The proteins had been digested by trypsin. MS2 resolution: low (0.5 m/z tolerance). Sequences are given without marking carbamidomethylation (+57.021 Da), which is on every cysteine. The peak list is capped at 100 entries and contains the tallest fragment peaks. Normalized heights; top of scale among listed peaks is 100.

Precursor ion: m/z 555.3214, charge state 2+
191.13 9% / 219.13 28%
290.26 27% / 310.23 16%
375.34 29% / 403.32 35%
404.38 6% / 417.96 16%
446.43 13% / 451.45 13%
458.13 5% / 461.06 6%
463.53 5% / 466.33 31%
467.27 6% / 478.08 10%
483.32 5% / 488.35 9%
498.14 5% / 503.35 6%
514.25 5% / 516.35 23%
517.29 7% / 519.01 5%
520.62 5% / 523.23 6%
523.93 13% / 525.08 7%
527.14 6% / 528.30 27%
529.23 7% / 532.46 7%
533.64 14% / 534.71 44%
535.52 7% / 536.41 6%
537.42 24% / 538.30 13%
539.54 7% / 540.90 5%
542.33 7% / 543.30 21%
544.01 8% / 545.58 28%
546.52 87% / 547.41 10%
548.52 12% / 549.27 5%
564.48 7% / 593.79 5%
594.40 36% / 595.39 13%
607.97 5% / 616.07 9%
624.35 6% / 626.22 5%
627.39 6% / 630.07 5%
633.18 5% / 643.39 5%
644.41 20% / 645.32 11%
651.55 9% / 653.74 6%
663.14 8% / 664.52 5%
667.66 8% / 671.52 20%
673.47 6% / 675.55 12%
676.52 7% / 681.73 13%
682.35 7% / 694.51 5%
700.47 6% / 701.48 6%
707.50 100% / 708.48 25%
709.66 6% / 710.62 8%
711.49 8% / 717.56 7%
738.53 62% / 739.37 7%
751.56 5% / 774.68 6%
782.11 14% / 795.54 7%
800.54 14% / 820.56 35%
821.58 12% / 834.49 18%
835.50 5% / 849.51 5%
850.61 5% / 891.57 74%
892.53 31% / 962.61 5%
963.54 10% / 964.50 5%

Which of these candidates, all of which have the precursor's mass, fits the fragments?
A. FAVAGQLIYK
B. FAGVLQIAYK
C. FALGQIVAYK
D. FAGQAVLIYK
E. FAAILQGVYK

Best fit: E
Matched b and y ions per candidate: 9 for A, 12 for B, 10 for C, 11 for D and 16 for E.

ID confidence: very high, 99%
Assignments: 191.13 is a2+, 219.13 is b2+, 290.26 is b3+, 310.23 is y2+, 375.34 is a4+, 403.32 is b4+, 404.38 is b4+ iso1, 446.43 is y8++, 466.33 is y4+, 467.27 is y4+ iso1, 488.35 is a5+, 516.35 is b5+, 517.29 is b5+ iso1, 546.52 is prec-H2O++, 594.40 is y5+, 595.39 is y5+ iso1, 627.39 is b6-NH3+, 644.41 is b6+, 673.47 is a7+, 701.48 is b7+, 707.50 is y6+, 708.48 is y6+ iso1, 800.54 is b8+, 820.56 is y7+, 821.58 is y7+ iso1, 891.57 is y8+, 892.53 is y8+ iso1, 962.61 is y9+, 963.54 is b9+, 964.50 is b9+ iso1